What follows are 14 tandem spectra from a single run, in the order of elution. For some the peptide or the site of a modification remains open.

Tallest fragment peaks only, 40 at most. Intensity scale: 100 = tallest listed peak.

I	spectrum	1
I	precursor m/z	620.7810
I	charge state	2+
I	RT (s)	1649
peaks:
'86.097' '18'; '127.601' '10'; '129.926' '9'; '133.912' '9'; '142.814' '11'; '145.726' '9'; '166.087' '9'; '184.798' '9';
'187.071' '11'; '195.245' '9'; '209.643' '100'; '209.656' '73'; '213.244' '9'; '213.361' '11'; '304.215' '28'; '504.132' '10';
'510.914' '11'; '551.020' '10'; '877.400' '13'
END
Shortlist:
1) GEIDSTAM(+15.99)LC(+57.02)K - 60%
2) another sequence or form - 40%
Assigned peaks: {"86.097": "imm. L/I", "187.071": "b2"}

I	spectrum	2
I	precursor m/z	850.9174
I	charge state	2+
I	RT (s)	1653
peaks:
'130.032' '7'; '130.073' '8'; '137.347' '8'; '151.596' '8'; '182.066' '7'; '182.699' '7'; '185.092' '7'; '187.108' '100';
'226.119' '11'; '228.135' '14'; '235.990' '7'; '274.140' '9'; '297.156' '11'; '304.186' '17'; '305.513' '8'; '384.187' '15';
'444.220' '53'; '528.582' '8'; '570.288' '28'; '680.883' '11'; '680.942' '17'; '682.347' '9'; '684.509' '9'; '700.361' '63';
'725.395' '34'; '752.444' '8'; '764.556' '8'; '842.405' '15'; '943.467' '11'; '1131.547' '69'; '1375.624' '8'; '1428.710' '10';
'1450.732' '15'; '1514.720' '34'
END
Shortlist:
1) RTADPAIAM(+15.99)STPQASPA - 90%
Elemental formula: C70H117N21O26S
Backbone bonds with an ion: 6 of 16
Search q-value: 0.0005
Assigned peaks: {"187.108": "y2", "1131.547": "b11", "444.220": "b4", "1514.720": "b15", "725.395": "b7", "570.288": "y6", "842.405": "precursor-17^2+", "1450.732": "b15-64", "384.187": "internal PQAS", "297.156": "internal PQA", "226.119": "internal PQ", "943.467": "b9", "274.140": "y3", "185.092": "internal SP"}

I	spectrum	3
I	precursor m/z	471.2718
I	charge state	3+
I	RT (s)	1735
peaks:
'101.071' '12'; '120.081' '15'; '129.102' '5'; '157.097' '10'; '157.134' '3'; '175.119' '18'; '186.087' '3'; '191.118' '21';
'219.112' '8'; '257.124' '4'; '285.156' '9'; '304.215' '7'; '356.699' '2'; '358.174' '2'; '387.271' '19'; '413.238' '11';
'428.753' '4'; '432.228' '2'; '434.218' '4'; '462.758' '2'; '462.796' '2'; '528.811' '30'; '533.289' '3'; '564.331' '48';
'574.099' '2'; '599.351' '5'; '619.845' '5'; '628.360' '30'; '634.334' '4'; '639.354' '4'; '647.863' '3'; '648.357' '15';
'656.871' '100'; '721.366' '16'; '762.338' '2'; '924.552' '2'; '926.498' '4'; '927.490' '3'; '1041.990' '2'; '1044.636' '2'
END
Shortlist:
1) VGQALSTRPDLVR - 99%
Elemental formula: C60H106N20O19
Backbone bonds with an ion: 8 of 12
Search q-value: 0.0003
Assigned peaks: {"656.871": "y12^2+", "564.331": "y10^2+", "628.360": "y11^2+", "528.811": "y9^2+", "387.271": "y3", "175.119": "y1", "648.357": "y12-17^2+", "101.071": "imm. Q", "157.097": "b2", "285.156": "b3", "599.351": "y5", "619.845": "y11-17^2+", "129.102": "a2", "428.753": "y7^2+", "257.124": "internal GQA", "926.498": "y8-17", "186.087": "internal GQ", "647.863": "y12-18^2+"}
Another precursor seems to contribute: AFSTVVC(+57.02)R (2+, m/z 470.24): b2 219.112, y3 434.218, y4 533.289, y5 634.334, y6 721.366

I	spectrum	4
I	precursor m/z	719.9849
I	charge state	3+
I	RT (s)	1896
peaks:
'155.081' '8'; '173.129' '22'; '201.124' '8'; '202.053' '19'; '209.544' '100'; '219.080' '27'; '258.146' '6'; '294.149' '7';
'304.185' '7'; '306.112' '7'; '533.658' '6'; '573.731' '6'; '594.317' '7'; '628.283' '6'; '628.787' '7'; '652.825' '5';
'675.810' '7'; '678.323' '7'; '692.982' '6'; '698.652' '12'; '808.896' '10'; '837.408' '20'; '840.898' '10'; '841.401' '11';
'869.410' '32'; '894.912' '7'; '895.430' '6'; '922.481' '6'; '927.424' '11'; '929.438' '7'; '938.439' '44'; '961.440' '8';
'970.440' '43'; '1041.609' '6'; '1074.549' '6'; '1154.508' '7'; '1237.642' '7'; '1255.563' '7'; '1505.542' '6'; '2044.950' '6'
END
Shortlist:
1) AM(+15.99)SDGPQSLTPDRFDETM(+15.99)K - 90%
Elemental formula: C88H140N24O35S2
Backbone bonds with an ion: 7 of 18
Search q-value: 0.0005
Assigned peaks: {"938.439": "y17-64^2+", "970.440": "y17^2+", "869.410": "y15^2+", "219.080": "b2", "837.408": "y15-64^2+", "698.652": "precursor-64^3+", "841.401": "y14^2+ isotope", "808.896": "y14-64^2+", "840.898": "y14^2+", "155.081": "b2-64", "961.440": "y17-18^2+", "628.787": "y10^2+ isotope", "1154.508": "y9", "294.149": "y2", "1255.563": "y10", "306.112": "b3", "628.283": "y10^2+"}

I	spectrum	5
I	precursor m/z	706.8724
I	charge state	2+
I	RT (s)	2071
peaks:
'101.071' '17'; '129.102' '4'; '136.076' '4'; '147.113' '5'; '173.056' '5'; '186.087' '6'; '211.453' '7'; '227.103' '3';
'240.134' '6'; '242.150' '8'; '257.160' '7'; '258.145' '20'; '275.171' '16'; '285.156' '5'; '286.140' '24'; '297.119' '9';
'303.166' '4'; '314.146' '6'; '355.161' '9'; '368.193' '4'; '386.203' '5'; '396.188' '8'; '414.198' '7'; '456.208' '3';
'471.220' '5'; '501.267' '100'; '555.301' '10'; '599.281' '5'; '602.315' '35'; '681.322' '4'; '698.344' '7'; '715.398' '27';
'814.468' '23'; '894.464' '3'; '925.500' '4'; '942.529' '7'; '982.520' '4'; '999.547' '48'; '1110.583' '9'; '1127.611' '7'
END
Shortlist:
1) DGLQGQVLTPEQK - 99%
Elemental formula: C60H101N17O22
Backbone bonds with an ion: 10 of 12
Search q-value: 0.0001
Assigned peaks: {"501.267": "y4", "999.547": "y9", "602.315": "y5", "715.398": "y6", "286.140": "b3", "814.468": "y7", "258.145": "a3", "101.071": "imm. Q", "275.171": "y2", "555.301": "y10-18^2+", "1110.583": "y10-17", "355.161": "internal PEQ", "242.150": "internal LQ", "396.188": "b4-18", "257.160": "y2-18", "414.198": "b4", "1127.611": "y10", "942.529": "y8", "698.344": "b7", "314.146": "internal QGQ", "186.087": "internal QG", "147.113": "y1", "599.281": "b6", "173.056": "b2", "285.156": "internal GQV", "386.203": "y3-18", "471.220": "b5", "925.500": "y8-17", "982.520": "y9-17", "681.322": "b7-17", "129.102": "y1-18", "227.103": "internal PE", "456.208": "internal TPEQ", "894.464": "b9-18"}

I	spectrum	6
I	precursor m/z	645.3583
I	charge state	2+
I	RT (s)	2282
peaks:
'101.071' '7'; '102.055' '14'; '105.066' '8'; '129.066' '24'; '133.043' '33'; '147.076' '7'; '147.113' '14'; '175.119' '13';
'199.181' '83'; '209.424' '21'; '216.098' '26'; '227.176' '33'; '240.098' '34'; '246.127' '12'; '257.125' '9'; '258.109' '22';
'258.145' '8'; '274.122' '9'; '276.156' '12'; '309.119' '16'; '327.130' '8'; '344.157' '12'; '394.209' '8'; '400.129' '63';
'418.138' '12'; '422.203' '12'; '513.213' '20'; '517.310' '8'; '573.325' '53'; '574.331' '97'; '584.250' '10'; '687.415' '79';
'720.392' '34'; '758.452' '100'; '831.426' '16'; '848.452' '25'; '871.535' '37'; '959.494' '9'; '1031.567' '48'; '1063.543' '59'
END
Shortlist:
1) LLSQQFPTVEK - 99%
Elemental formula: C59H96N14O18
Backbone bonds with an ion: 6 of 10
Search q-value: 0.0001
Assigned peaks: {"199.181": "a2", "1063.543": "y9", "573.325": "y5", "720.392": "y6", "227.176": "b2", "848.452": "y7", "831.426": "y7-17", "102.055": "imm. E", "147.113": "y1", "276.156": "y2", "344.157": "internal SQQ", "258.145": "y2-18", "101.071": "imm. Q"}
Another precursor seems to contribute: EQC(+57.02)LALGTQLR (2+, m/z 644.84): y1 175.119, b2 258.109, b3 418.138, y4 517.310, y5 574.331, y6 687.415, y7 758.452, y8 871.535, y9 1031.567

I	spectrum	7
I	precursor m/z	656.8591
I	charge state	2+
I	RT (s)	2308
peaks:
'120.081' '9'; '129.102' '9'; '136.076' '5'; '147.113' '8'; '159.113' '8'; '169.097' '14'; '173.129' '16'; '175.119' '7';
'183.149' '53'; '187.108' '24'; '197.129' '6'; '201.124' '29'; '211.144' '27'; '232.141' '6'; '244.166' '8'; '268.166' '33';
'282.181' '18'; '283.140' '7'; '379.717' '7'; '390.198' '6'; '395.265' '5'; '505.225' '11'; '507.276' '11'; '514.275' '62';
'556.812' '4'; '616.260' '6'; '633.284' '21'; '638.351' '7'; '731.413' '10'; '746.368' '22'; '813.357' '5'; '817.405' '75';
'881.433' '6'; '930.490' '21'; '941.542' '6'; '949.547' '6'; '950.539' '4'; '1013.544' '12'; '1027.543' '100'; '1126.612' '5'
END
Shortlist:
1) VSVPIAIQDQDK - 99%
Elemental formula: C57H97N15O20
Backbone bonds with an ion: 9 of 11
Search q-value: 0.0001
Assigned peaks: {"1027.543": "y9", "817.405": "y7", "514.275": "y9^2+", "183.149": "internal PI-28", "268.166": "b3-18", "211.144": "internal PI", "187.108": "b2", "746.368": "y6", "930.490": "y8", "633.284": "y5", "282.181": "internal PIA", "169.097": "b2-18", "505.225": "y4", "129.102": "y1-18", "147.113": "y1", "159.113": "a2", "638.351": "internal PIAIQD", "616.260": "y5-17", "197.129": "internal VP", "390.198": "y3", "395.265": "internal PIAI", "1126.612": "y10"}

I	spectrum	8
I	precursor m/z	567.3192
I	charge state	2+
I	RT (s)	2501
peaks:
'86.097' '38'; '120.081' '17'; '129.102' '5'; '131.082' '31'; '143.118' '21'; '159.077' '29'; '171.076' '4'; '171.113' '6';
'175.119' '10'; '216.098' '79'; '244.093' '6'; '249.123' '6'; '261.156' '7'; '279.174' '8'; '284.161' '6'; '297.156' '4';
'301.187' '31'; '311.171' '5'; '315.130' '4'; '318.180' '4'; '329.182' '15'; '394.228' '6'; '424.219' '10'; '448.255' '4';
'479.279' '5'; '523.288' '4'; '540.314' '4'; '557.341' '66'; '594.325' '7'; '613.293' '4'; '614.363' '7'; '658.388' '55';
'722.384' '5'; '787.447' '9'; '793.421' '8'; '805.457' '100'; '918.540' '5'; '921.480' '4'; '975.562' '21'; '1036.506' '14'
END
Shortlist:
1) SAGLFTPSVVR - 99%
Elemental formula: C51H84N14O15
Backbone bonds with an ion: 6 of 10
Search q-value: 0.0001
Assigned peaks: {"805.457": "y7", "216.098": "b3", "557.341": "y5", "658.388": "y6", "86.097": "imm. L/I", "131.082": "a2", "301.187": "a4", "159.077": "b2", "975.562": "y9", "143.118": "internal GL-28", "120.081": "imm. F", "329.182": "b4", "175.119": "y1", "787.447": "y7-18", "279.174": "y5^2+", "249.123": "internal FT", "394.228": "y7-18^2+", "171.113": "internal GL", "284.161": "internal PSV", "918.540": "y8", "311.171": "b4-18", "479.279": "y9-18^2+", "540.314": "y5-17", "318.180": "internal GLF"}

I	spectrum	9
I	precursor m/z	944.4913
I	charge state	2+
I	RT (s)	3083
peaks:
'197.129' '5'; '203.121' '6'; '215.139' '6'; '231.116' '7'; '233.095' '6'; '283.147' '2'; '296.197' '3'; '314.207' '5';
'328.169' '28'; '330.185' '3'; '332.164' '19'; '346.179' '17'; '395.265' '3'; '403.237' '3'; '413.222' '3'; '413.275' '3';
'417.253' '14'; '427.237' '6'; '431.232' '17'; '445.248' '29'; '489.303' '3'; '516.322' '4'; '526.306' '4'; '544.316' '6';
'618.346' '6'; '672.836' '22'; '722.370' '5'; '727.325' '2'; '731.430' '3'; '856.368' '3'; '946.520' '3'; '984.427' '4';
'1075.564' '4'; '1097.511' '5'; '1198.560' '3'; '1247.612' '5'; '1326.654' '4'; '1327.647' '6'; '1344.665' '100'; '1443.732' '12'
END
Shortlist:
1) ITMVVPGDENTIEQLTK - 99%
Elemental formula: C81H138N20O29S
Backbone bonds with an ion: 10 of 16
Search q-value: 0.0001
Assigned peaks: {"1344.665": "y12", "445.248": "b4", "328.169": "b3-18", "672.836": "y12^2+", "332.164": "internal TMV", "431.232": "internal TMVV", "346.179": "b3", "417.253": "a4", "1443.732": "y13", "231.116": "internal MV", "233.095": "internal TM", "544.316": "b5", "215.139": "b2", "618.346": "y5", "203.121": "internal MV-28", "1327.647": "y12-17", "427.237": "b4-18", "197.129": "b2-18", "722.370": "y13^2+", "1247.612": "y11", "516.322": "a5", "1075.564": "y9", "1326.654": "y12-18", "526.306": "b5-18", "330.185": "internal MVV", "296.197": "internal VVP", "946.520": "y8", "489.303": "y4", "731.430": "y6"}

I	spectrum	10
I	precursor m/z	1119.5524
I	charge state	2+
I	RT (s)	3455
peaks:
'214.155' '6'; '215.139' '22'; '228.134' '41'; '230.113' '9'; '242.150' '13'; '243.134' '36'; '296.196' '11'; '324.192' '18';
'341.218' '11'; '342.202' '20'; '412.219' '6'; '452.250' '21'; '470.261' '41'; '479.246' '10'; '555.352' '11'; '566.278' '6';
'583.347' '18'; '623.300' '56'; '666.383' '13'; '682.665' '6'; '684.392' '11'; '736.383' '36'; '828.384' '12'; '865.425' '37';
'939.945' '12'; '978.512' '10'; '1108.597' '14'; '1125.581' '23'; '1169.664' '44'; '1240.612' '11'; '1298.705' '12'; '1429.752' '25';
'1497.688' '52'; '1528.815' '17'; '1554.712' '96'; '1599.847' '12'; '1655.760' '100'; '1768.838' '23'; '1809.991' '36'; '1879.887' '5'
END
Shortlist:
1) ELVQITGPC(+57.02)DFIELGSGSSTK - 99%
Elemental formula: C96H156N24O35S
Backbone bonds with an ion: 14 of 20
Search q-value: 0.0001
Assigned peaks: {"1655.760": "y16", "1554.712": "y15", "623.300": "y7", "1497.688": "y14", "228.134": "internal VQ", "470.261": "b4", "865.425": "y9", "243.134": "b2", "736.383": "y8", "1768.838": "y17", "1125.581": "y11", "215.139": "a2", "452.250": "b4-18", "342.202": "b3", "583.347": "b5", "324.192": "b3-18", "666.383": "b6-18", "242.150": "internal QI", "828.384": "y16^2+", "939.945": "y18-18^2+", "1240.612": "y12", "341.218": "internal LVQ", "684.392": "b6", "555.352": "a5", "978.512": "y10", "479.246": "y5", "214.155": "internal QI-28", "566.278": "y6", "1879.887": "y18-17"}

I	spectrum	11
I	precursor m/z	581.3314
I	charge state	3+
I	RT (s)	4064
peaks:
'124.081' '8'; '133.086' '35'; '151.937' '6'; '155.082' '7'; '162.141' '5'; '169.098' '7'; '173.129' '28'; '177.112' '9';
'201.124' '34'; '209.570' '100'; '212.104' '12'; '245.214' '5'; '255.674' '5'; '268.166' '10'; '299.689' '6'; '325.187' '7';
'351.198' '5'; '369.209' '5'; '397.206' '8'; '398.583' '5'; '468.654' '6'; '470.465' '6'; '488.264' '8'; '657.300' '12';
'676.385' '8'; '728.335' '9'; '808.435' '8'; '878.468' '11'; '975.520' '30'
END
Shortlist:
1) SLVSLPGLPAMISEISK - 90%
Elemental formula: C78H136N18O24S
Backbone bonds with an ion: 4 of 16
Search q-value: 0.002
Assigned peaks: {"201.124": "b2", "975.520": "y9", "173.129": "a2", "878.468": "y8", "268.166": "internal LPG", "676.385": "y6", "488.264": "y9^2+"}

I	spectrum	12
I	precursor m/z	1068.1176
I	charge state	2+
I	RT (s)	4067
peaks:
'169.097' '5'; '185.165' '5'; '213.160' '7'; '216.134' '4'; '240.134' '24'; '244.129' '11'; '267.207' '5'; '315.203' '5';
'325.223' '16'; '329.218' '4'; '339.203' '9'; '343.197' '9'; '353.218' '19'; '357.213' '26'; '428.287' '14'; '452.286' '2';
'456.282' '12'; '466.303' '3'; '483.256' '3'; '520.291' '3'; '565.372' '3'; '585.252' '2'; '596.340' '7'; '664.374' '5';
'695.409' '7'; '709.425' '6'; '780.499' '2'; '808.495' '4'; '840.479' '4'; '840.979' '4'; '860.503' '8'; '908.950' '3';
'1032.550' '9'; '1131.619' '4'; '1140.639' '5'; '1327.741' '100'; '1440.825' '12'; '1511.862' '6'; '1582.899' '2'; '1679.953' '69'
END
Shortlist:
1) IVSGVPAAIPVVGDQLVTLMR - 99%
Elemental formula: C96H167N25O27S
Backbone bonds with an ion: 11 of 20
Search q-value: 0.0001
Assigned peaks: {"1327.741": "y12", "1679.953": "y16", "357.213": "b4", "240.134": "internal PAA", "353.218": "internal PAAI", "428.287": "a5", "456.282": "b5", "1440.825": "y13", "244.129": "internal VSG", "343.197": "internal VSGV", "1032.550": "y9", "339.203": "b4-18", "860.503": "y7", "213.160": "b2", "695.409": "b8", "1511.862": "y14", "185.165": "a2", "664.374": "y12^2+", "169.097": "internal PA", "840.979": "y16^2+ isotope", "1131.619": "y10", "329.218": "a4", "840.479": "y16^2+", "808.495": "b9", "520.291": "y4", "1582.899": "y15", "780.499": "a9"}

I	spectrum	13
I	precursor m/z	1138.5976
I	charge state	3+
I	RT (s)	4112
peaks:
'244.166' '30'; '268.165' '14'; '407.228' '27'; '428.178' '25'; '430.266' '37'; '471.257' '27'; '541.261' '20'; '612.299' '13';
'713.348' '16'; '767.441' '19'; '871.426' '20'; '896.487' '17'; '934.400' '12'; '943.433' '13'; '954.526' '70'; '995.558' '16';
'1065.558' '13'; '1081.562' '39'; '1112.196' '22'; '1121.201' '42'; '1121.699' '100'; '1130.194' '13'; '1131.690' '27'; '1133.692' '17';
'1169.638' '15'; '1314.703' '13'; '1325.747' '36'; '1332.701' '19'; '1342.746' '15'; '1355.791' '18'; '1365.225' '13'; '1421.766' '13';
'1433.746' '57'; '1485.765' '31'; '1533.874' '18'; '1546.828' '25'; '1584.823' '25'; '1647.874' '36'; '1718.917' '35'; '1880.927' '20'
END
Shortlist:
1) SLDQELTSLAGTLHDGLEPLLQQPGQLEPSVK - 60%
2) another sequence or form - 40%
Assigned peaks: {"954.526": "y9", "430.266": "y4", "1485.765": "y28^2+", "1584.823": "b30^2+", "1880.927": "b18", "767.441": "y14^2+", "1533.874": "y14", "1169.638": "y22-18^2+", "1065.558": "y10-17"}

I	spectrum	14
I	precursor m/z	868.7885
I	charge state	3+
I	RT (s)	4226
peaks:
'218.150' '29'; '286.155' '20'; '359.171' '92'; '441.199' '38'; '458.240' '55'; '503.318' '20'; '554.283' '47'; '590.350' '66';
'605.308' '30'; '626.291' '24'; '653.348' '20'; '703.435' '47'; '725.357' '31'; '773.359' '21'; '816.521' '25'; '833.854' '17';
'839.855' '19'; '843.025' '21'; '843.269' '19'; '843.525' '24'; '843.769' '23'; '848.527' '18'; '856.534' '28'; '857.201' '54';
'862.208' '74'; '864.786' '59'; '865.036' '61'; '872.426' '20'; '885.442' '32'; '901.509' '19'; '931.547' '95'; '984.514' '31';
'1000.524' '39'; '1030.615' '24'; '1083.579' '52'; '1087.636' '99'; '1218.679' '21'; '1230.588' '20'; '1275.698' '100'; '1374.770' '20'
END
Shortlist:
1) TAWVFPGQGSQAVGMGVDLLSTAIAK - 99%
Elemental formula: C117H186N30O35S
Backbone bonds with an ion: 14 of 25
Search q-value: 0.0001
Assigned peaks: {"1275.698": "y13", "1087.636": "y11", "931.547": "y9", "359.171": "b3", "590.350": "y6", "458.240": "b4", "703.435": "y7", "1000.524": "y21^2+", "605.308": "b5", "218.150": "y2", "816.521": "y8", "1030.615": "y10", "1218.679": "y12", "503.318": "y5", "1374.770": "y14", "286.155": "internal WV", "1230.588": "b12"}

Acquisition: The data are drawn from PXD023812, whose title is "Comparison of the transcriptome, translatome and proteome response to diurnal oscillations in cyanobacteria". Sample: Synechocystis sp. PCC 6803 substr. GT-I. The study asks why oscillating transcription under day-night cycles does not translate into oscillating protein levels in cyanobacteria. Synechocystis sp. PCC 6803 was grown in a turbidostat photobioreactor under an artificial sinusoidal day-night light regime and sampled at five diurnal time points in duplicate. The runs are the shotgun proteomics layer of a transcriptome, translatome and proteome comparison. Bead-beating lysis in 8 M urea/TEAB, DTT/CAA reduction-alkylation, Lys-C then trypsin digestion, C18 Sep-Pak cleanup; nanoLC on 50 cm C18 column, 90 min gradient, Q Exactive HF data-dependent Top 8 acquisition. Recorded for this sample: strain: PCC 6803 substrain GT-I; material: cells; medium: BG-11; setting: turbidostat photobioreactor, artificial day-night light regime, 7% CO2. The peptides result from digestion with trypsin. Acquisition details: instrument Q Exactive HF, fragmentation HCD.